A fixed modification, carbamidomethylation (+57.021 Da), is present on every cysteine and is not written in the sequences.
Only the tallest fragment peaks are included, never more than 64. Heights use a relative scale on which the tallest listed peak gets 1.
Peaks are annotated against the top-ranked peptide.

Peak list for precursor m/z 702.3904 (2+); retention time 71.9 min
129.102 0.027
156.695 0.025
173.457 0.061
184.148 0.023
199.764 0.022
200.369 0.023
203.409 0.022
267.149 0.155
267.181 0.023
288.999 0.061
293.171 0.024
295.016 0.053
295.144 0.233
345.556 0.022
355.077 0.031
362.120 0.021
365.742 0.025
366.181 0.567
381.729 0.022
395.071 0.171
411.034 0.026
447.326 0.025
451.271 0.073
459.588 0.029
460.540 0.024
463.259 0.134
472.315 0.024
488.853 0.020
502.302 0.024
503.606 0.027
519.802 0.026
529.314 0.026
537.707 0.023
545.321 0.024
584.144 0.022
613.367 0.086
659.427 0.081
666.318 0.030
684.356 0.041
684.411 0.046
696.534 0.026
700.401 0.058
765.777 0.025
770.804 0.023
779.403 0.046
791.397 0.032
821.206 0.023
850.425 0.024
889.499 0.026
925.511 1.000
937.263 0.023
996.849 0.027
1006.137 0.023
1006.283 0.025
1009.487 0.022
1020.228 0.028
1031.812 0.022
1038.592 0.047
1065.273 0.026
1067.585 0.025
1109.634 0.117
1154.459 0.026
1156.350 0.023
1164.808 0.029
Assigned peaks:
925.511  y8
366.181  b3
295.144  b2
267.149  a2
463.259  y8 2+
1109.634  y10
613.367  y5
700.401  y6
1038.592  y9
666.318  PQSPQQ internal
129.102  y1-H2O
519.802  y9 2+
Candidates: {"FFALPQSPQQLK": 0.90}
Modified residues: none
Formula: C67H102N16O17
Share of listed intensity explained: 59%
Bond coverage: 5 of 11
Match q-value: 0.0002
Protein: Aspartate--tRNA(Asp/Asn) ligase (aspS, Q3ZX84)
Protein positions: 190-201
Taxon: Dehalococcoides mccartyi
Order taken from the database: P5-Q6, P8-K12

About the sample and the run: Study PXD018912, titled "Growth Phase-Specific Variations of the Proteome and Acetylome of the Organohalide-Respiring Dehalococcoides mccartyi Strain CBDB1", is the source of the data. The sample derives from Dehalococcoides mccartyi CBDB1. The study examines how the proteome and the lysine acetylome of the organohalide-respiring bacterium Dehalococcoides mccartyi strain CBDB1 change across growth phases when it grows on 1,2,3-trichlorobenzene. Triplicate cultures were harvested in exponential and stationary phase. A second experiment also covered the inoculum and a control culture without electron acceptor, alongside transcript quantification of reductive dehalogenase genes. Sample conditions: strain: CBDB1; material: cells; medium: carbonate-buffered synthetic medium with acetate, hydrogen and 1,2,3-trichlorobenzene. Digestion: trypsin.